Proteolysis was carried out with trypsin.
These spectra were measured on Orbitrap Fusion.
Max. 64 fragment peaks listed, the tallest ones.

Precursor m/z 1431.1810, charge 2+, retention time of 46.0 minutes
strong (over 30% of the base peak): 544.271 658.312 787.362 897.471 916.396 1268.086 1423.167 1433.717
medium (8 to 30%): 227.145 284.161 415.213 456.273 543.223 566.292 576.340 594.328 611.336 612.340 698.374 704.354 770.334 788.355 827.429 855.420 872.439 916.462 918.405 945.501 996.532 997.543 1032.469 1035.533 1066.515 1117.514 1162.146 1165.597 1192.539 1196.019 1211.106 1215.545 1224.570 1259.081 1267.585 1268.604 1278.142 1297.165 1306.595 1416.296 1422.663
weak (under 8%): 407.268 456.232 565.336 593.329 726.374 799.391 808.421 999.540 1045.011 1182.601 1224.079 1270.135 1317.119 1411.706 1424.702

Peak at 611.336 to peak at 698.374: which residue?
The gap is 87.038, which matches serine (S), residue mass 87.032.

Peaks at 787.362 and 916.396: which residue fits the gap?
A gap of 129.034 fits glutamate (E), residue mass 129.043.

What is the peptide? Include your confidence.
* EVVSPVSQAVGEMLENYLEENPNDAK (near certain)

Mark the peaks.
{"544.271": "y5", "658.312": "y6", "787.362": "y7", "916.396": "y8", "1192.539": "y10", "1306.595": "y11", "1224.079": "y22^2", "1267.585": "y23^2", "1317.119": "y24^2", "415.213": "b4", "611.336": "b6", "698.374": "b7", "897.471": "b9", "996.532": "b10", "1182.601": "b12", "770.334": "y7-17", "1117.514": "y20-17^2", "1215.545": "y22-17^2", "1259.081": "y23-17^2", "593.329": "b6-18", "808.421": "b8-18", "1035.533": "b11-18", "1422.663": "precursor-17^2", "284.161": "int. VSP", "1268.086": "y23^2 isotope", "1423.167": "precursor-17^2 isotope"}

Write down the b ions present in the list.
b4, b6, b7, b9, b10 and b12.